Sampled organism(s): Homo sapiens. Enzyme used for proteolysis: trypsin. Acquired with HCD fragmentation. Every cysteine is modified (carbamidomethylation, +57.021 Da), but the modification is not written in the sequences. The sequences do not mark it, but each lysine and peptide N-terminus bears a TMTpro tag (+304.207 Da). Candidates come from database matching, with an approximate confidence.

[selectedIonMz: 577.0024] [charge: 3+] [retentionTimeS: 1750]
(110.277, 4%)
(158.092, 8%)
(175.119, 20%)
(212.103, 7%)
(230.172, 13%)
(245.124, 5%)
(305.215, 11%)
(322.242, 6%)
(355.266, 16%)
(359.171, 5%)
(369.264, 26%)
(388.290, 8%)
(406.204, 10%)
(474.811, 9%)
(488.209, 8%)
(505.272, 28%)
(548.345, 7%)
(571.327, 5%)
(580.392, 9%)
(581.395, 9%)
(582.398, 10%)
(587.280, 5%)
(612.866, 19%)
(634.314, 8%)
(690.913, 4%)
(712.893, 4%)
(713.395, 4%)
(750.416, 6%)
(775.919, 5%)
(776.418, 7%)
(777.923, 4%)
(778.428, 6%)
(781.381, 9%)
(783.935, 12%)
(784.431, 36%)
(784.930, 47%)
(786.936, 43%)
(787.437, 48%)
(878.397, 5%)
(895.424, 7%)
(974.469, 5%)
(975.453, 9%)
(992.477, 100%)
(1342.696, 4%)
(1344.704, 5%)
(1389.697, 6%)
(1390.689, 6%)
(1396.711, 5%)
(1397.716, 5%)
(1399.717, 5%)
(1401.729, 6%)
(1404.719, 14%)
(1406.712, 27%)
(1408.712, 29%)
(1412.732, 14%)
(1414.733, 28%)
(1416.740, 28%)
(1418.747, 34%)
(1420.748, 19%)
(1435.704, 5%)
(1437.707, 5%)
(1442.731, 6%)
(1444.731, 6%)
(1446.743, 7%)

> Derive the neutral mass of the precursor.
Result 1727.985 Da; calc: (m/z − 1.00728) × 3.

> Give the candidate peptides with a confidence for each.
- KPNFEVGSSR (high)

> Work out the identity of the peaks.
158.092 y1-NH3, 175.119 y1, 245.124 y2-NH3, 305.215 whole tag, 359.171 int(PNF), 369.264 b1^2+, 406.204 y4, 474.811 b3^2+, 505.272 y5, 548.345 b4^2+, 571.327 prec-NH3^3+, 587.280 int(PNFEV), 612.866 b5^2+, 634.314 y6, 690.913 b7^2+, 781.381 y7, 878.397 y8-NH3, 895.424 y8, 974.469 y9-H2O, 975.453 y9-NH3, 992.477 y9

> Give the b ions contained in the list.
b1, b3, b4, b5 and b7.

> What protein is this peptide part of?
Anamorsin (CIAPIN1, Q6FI81), residues 163 to 172.